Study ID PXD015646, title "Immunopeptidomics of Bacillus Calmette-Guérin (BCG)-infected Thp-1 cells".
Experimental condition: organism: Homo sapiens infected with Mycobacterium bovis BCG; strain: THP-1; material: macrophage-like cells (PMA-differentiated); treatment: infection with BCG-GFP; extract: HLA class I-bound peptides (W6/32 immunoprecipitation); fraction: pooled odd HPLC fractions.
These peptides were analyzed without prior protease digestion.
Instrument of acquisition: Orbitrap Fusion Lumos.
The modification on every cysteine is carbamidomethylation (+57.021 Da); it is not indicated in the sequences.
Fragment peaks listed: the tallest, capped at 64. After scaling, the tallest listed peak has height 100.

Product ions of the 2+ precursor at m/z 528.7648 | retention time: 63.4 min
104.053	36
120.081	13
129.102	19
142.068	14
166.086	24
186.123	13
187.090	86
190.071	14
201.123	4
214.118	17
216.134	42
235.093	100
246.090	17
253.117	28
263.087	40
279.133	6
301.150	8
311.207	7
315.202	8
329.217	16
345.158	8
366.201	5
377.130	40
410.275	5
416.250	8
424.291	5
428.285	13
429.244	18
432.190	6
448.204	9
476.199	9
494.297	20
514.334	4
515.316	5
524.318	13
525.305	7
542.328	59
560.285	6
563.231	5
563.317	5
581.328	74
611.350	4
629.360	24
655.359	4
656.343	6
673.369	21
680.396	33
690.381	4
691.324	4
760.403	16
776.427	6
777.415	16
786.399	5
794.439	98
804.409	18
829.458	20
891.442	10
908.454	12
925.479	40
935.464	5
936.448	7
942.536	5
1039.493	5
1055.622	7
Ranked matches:
1. MMNVSKISF [almost certain, 99%]
Bonds covered: 8 of 8 | Observed mass: 1055.515 Da | Order not fixed by the main ion series: none
Marked peaks: y(1) at 166.086, y(2) at 253.117, y(3) at 366.201, y(4) at 494.297, y(5) at 581.328, y(6) at 680.396, y(7) at 794.439, y(8) at 925.479, b(2) at 263.087, b(3) at 377.130, b(4) at 476.199, b(5) at 563.231, b(6) at 691.324, b(7) at 804.409, b(8) at 891.442, y(5)-H2O at 563.317, y(7)-H2O at 776.427, y(7)-NH3 at 777.415, y(8)-NH3 at 908.454, b(7)-H2O at 786.399, a(2) at 235.093, a(4) at 448.204, internal-NV-CO at 186.123, internal-IS at 201.123, internal-NV at 214.118, internal-SK at 216.134, internal-MN at 246.090, internal-NVS at 301.150, internal-SKI-H2O at 311.207, internal-VSK at 315.202, internal-SKI at 329.217, internal-MNV at 345.158, internal-SKIS at 416.250, internal-VSKI at 428.285, internal-NVSK at 429.244, internal-MNVS at 432.190, imm. M at 104.053, imm. F at 120.081